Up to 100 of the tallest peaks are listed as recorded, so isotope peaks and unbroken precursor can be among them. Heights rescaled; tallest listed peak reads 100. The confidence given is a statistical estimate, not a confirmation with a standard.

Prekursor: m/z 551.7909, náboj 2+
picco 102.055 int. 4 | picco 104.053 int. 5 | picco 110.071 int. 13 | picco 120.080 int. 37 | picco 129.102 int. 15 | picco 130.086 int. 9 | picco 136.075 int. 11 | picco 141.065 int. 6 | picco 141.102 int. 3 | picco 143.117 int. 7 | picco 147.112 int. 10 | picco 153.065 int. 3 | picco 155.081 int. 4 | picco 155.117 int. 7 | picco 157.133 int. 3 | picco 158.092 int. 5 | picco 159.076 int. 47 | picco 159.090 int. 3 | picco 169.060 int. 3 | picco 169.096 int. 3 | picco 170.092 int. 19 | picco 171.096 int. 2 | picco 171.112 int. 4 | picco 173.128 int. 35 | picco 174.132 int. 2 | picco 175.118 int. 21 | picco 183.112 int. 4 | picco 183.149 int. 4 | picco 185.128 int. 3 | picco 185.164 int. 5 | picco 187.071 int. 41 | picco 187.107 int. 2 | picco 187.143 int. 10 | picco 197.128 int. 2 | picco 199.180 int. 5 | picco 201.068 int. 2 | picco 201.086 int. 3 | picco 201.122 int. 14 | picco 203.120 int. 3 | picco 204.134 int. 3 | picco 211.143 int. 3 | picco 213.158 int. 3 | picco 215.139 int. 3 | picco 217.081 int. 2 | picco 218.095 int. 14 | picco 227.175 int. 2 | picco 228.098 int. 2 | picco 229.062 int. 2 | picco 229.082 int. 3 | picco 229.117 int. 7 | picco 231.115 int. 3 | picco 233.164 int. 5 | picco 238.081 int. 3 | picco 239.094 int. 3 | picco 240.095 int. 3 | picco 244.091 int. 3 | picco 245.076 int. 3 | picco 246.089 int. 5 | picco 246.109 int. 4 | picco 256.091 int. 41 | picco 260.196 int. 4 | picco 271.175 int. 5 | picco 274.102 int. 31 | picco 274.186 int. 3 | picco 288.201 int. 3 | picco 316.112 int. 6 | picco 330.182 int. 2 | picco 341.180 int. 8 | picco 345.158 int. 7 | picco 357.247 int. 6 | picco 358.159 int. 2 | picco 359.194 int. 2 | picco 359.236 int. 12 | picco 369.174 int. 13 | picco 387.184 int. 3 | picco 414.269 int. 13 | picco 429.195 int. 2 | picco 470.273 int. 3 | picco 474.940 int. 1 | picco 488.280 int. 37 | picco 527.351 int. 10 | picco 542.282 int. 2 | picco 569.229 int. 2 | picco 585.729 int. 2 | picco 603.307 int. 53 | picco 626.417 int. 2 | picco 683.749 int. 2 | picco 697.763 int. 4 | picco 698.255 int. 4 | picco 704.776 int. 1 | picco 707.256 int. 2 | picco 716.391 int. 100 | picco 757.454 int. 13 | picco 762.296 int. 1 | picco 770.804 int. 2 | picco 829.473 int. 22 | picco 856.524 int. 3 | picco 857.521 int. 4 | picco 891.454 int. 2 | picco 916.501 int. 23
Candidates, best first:
- DASIIDEALR [99%]
Calculated mass: 1101.5666 Da; Mass error: +0.6 ppm; Intensity explained: 62%; Bond coverage: 8 of 9; Neutral mass: 1101.567 Da
Labelled peaks: 102.06 is Imm-E, 157.13 is int(AL-CO), 158.09 is y1-NH3, 159.08 is a2, 169.06 is b2-H2O, 173.13 is int(SI-CO), 174.13 is int(SI-CO) isotope, 175.12 is y1, 183.11 is int(SI-H2O), 185.13 is int(AL), 187.07 is b2, 199.18 is int(II-CO), 201.09 is int(EA), 201.12 is int(SI), 217.08 is int(DE-CO), 227.18 is int(II), 229.12 is int(ID), 245.08 is int(DE), 246.11 is a3, 256.09 is b3-H2O, 271.18 is y2-NH3, 274.10 is b3, 288.20 is y2, 316.11 is int(DEA), 358.16 is int(IDE), 359.24 is y3, 369.17 is b4-H2O, 387.18 is b4, 429.20 is int(IDEA), 470.27 is y4-H2O, 488.28 is y4, 603.31 is y5, 716.39 is y6, 829.47 is y7, 916.50 is y8

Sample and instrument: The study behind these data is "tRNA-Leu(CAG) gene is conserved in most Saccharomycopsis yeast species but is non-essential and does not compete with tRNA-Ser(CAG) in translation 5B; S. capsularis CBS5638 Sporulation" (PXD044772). Sample origin: Saccharomycopsis capsularis. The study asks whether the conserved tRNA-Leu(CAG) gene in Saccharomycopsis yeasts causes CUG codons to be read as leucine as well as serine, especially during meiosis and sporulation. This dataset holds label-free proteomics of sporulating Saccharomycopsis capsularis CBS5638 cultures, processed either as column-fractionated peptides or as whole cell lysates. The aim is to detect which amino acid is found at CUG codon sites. Sample details: strain: CBS5638; material: cells; treatment: sporulation; time: 24 days; medium: YM agar. For digestion, trypsin was used. MS/MS acquired on Q Exactive. These are deconvoluted peaks, so an ion of higher charge, the precursor included, can appear at its 1+ m/z.